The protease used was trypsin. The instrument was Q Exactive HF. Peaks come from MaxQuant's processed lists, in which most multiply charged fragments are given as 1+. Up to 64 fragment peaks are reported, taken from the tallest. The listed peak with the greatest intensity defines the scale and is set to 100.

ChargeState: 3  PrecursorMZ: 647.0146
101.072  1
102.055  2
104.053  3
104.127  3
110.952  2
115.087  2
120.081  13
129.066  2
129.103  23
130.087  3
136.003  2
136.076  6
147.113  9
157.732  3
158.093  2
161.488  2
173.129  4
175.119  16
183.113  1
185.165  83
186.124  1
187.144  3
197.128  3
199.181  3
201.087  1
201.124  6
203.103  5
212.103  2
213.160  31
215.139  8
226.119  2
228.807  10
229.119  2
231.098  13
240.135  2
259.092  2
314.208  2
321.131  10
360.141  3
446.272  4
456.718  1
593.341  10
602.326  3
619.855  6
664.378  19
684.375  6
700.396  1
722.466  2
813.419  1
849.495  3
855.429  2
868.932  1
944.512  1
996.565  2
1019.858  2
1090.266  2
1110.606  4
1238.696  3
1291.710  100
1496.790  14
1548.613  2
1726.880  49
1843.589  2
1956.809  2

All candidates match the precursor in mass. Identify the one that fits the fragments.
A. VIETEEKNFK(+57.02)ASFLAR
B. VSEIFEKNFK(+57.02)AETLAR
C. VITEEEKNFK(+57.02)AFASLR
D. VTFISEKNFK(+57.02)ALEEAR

C, VITEEEKNFK(+57.02)AFASLR. Ion matches (b and y): 12 for A, 1 for B, 15 for C and 2 for D.

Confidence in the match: 90%
Peak annotations:
102.055	imm(E)
120.081	imm(F)
158.093	y1-NH3+
173.129	int SL-CO
175.119	y1+
183.113	int SL-H2O
185.165	a2+
187.144	int IT-CO
197.128	int IT-H2O
201.124	int SL
203.103	int TE-CO
213.160	b2+
215.139	int IT
231.098	int TE
259.092	int EE
314.208	b3+
360.141	int TEE
446.272	y4+
593.341	y5+
619.855	y10++
664.378	y6+
684.375	y11++
813.419	y13++
849.495	y7+
855.429	y14-NH3++
996.565	y8+
1110.606	y9+
1238.696	y10+
1496.790	y12+
1726.880	y14+